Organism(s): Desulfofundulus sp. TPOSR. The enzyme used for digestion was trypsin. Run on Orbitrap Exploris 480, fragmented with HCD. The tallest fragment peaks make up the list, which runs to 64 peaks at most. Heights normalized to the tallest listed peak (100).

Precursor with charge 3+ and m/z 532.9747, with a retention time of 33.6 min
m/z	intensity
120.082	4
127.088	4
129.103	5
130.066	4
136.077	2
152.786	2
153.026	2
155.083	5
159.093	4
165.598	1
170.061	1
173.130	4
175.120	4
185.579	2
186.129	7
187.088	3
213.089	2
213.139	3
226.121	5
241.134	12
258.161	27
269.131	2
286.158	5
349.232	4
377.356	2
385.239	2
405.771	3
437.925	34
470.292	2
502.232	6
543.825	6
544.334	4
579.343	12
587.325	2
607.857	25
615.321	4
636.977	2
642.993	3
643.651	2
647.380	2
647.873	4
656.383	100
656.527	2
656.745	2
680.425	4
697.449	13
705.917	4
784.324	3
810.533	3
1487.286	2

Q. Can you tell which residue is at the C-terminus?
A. R (arginine).

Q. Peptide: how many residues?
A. Residue count: 14.

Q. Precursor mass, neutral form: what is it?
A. Evaluating 3 × (m/z − 1.00728) gives 1595.902 Da.

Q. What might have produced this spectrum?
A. WVPGAFEIPVVARR 0.99

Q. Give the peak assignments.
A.
656.383 → y12++
437.925 → y12+++
258.161 → a2
607.857 → y11++
697.449 → y6
579.343 → y10++
543.825 → y9++
502.232 → internal-PGAFE
226.121 → internal-PGA
155.083 → internal-PG
286.158 → b2
680.425 → y6-NH3
175.120 → y1
159.093 → imm(W)
647.873 → y12-NH3++
120.082 → imm(F)
705.917 → y13++
615.321 → internal-PGAFEI
127.088 → internal-PG-CO
349.232 → y6++
810.533 → y7
405.771 → y7++
647.380 → y12-H2O++
470.292 → y8++